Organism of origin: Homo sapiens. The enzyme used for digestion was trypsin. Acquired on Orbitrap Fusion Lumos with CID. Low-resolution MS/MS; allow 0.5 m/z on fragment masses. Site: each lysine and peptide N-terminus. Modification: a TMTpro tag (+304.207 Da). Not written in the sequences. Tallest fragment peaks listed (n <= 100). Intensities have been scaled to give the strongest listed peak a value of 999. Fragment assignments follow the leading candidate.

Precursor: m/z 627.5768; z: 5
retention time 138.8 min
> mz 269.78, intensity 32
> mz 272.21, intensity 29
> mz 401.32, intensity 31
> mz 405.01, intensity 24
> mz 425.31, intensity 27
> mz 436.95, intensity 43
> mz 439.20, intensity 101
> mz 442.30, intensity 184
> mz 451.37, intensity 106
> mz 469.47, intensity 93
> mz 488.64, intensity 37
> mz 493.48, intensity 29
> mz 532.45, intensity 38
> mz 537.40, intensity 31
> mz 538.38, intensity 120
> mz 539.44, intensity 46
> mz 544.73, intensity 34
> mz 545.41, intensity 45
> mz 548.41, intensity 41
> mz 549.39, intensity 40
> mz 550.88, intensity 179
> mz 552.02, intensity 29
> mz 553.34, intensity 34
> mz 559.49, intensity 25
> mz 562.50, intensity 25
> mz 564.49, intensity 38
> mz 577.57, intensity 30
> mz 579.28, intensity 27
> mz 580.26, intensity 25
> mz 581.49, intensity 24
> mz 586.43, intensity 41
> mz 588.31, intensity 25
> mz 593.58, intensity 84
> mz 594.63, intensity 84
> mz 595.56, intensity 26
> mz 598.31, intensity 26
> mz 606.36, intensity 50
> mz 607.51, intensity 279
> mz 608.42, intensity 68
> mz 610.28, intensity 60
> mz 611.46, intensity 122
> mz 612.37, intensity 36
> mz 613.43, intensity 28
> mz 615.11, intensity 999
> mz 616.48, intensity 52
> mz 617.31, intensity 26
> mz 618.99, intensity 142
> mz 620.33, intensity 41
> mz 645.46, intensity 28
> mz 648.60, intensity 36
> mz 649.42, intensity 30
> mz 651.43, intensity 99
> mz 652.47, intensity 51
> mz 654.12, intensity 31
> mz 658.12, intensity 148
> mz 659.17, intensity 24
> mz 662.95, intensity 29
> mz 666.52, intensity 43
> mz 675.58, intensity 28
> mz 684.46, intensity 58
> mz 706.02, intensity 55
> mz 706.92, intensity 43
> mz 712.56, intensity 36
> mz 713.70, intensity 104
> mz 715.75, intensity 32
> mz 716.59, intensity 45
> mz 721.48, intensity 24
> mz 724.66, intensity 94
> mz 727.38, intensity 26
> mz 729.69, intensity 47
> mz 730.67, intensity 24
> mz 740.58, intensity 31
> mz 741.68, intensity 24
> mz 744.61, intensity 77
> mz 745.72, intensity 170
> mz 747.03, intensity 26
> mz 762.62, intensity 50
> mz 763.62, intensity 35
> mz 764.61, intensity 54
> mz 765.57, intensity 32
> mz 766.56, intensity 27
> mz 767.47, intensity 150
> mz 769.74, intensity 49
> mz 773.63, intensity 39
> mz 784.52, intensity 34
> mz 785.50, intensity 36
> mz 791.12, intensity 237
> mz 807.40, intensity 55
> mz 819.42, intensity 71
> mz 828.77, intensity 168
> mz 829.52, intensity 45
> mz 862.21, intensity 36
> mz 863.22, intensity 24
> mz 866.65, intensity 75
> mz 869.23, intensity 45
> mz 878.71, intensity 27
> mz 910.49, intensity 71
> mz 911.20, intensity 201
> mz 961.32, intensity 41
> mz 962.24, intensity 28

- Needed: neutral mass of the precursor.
  A neutral mass of 3132.848 Da follows from (m/z − 1.00728) × 5.

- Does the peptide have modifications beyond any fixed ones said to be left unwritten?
  Yes, it is modified: oxidation on M13.

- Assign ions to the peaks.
  401.32 y3 +IIR, 538.38 y4 +H, 651.43 y5 +L, 764.61 y6 +L, 469.47 b3++ +AKE, 550.88 b4++ +Y, 658.12 b6++ +IT, 724.66 b13+++, 767.47 b14+++ +Q, 791.12 b15+++ +A, 828.77 b16+++ +L, 607.51 b5++ or y15+++, 539.44 y4 M+1, 652.47 y5 M+1, 765.57 y6 M+1

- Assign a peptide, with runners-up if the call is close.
  - AKEYITPFIRPVM(+15.99)QALLHIIR - 99%

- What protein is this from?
  Importin-7 (IPO7, O95373), residues 531 to 551.

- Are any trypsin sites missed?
  The enzyme failed to cut after K2, giving a count of 1.

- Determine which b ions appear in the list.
  b3, b4, b6, b13, b14, b15 and b16.

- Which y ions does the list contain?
  y3, y4, y5 and y6.